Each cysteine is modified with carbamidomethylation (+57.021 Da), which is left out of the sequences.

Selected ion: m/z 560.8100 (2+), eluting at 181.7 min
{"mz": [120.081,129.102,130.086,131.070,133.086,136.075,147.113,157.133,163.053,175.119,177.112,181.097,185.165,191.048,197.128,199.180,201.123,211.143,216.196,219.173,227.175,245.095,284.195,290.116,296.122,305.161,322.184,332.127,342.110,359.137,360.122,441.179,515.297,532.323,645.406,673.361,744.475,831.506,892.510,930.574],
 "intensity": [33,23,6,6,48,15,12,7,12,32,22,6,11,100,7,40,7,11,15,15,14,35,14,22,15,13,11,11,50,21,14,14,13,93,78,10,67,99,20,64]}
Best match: [Carbamyl]-M[Oxidation]VSVLPIFR
Posterior probability: 0.99
Alternatives: none
PTMs: carbamylation on the N-terminus and oxidation on M1
Formula: C51H85N13O13S
Error: -5.0 ppm
Cleavages seen: 7 of 8
From protein: NHL repeat-containing protein 2 (NHLRC2, Q8NBF2)
Precursor neutral mass: 1119.605 Da
Residues whose order the peaks leave open: P6-I7
What each peak is: [(191.048, "b1"), (831.506, "y7"), (532.323, "y4"), (645.406, "y5"), (744.475, "y6"), (930.574, "y8"), (120.081, "immonium F"), (175.119, "y1"), (290.116, "b2"), (359.137, "b3-H2O"), (515.297, "y4-NH3"), (305.161, "y2-NH3"), (163.053, "a1"), (211.143, "internal-LP"), (322.184, "y2")]

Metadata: Sample organism: Homo sapiens. The sample: run type: fraction series; strain: HEK293; material: cells; dose: 250 µg peptide; fraction: 05. Digested with trypsin. The method of fragmentation was HCD.